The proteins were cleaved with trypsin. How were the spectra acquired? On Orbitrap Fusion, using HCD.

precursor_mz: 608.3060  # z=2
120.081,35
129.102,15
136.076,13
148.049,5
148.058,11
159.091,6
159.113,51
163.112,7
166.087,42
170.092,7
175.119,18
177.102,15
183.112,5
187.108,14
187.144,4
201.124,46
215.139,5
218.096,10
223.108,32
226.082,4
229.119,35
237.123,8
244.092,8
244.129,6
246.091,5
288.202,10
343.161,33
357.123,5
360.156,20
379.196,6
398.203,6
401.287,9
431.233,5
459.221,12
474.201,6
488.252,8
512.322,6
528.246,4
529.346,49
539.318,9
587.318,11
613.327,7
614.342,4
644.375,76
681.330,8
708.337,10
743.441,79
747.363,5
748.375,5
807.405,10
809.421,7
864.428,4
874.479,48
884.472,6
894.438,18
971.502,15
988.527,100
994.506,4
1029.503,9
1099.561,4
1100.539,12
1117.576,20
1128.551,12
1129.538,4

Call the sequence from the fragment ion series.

For precursor m/z 608.3060 and charge 2+: neutral mass 1214.597 Da.

y series, read from the C-terminus, starting from water plus a proton (19.018):
y1 166.087: +147.069 = F
y2 223.108: +57.021 = G
y(n) 681.330: +458.222 = a stretch of undetermined residues
y(n) 809.421: +128.091 = K
y(n) 1029.503: +220.082 = maybe G + Y; order not shown
From the final y ion to the full peptide (MH+): 186.10 = maybe S + V; order not shown

In the b series, reading runs from the N-terminus and begins at a proton (1.007):
b2 187.108: +186.101 = maybe S + V; order not shown
b3 244.129: +57.021 = G
b(n) 747.363: +503.234 = a stretch of undetermined residues
b(n) 894.438: +147.075 = F
Final b -> MH+ less water: 303.16 = maybe F + R, or M(+15.99) + R; order not shown

The complement of y 809.421 lies 163.06 from b 244.129: Y
The complement of y 681.330 lies 212.08 from b 747.363: maybe D + P; order not shown
The complement of y 223.108 lies 99.07 from b 894.438: V

Together the steps give [186.101 Da]GYK[212.08 Da]FVGF, with each open stretch written as its mass.

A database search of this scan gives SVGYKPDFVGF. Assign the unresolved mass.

SV weighs 186.100, for the gap of 186.101.
PD weighs 212.080, for the gap of 212.08.
Peptide mass: 1214.597 Da (calculated).

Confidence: firm, 99%
Annotation: 166.09 y1, 223.11 y2, 681.33 y6, 809.42 y7, 1029.50 y9, 187.11 b2, 244.13 b3, 747.36 b7, 894.44 b8, 488.25 b9-H2O^2, 159.11 a2, 360.16 internal PDF, 459.22 internal PDFV, 120.08 immonium F, 136.08 immonium Y